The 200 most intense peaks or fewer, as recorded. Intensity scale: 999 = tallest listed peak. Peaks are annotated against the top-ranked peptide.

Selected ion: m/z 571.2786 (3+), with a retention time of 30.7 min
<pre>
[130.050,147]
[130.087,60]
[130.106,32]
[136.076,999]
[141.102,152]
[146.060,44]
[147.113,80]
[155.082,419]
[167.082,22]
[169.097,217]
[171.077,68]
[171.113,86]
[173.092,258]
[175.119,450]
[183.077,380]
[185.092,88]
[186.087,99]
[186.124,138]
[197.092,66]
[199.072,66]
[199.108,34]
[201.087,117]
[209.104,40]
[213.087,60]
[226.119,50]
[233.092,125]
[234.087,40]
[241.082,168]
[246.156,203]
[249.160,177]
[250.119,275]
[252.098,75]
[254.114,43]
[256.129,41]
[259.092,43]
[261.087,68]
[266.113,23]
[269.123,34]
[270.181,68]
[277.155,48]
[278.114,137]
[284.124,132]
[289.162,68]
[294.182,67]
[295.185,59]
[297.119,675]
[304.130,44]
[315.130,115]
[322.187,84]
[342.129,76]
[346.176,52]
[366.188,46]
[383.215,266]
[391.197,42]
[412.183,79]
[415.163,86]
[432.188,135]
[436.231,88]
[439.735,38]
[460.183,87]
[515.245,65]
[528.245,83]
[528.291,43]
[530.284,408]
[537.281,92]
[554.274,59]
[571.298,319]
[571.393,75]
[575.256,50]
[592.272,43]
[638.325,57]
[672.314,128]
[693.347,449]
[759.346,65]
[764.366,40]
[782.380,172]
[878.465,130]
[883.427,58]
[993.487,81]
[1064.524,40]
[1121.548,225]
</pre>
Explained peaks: 175.12 [y1], 246.16 [y2], 383.22 [y3], 530.28 [y4], 693.35 [y5], 878.47 [y6], 439.74 [y6++], 993.49 [y7], 1064.52 [y8], 1121.55 [y9], 201.09 [b2], 315.13 [b3], 366.19 [y3-NH3], 183.08 [b2-H2O], 297.12 [b3-H2O], 460.18 [b4-H2O], 173.09 [a2], 171.11 [IG internal], 186.09 [AN internal], 209.10 [HA internal], 249.16 [YI-CO internal], 250.12 [NY-CO internal], 277.16 [YI internal], 278.11 [NY internal], 391.20 [NYI internal], 136.08 [immonium Y]
Shortlist:
#1 EANYIGADK(cam)YFHAR (0.90)
Elemental formula: C77H110N22O23
Precursor error: +1.5 ppm
Neutral mass: 1710.814 Da
Order not fixed by the main ion series: E1-A2, Y4-I5

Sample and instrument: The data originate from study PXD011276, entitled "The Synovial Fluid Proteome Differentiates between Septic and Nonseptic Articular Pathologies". Material from Equus caballus was analysed. Experimental condition: material: synovial fluid; health: healthy; collection: post mortem, abattoir; extract: ProteoMiner low-abundance protein enrichment, on-bead tryptic digest. Digestion enzyme: trypsin. Instrument for these spectra: Q Exactive.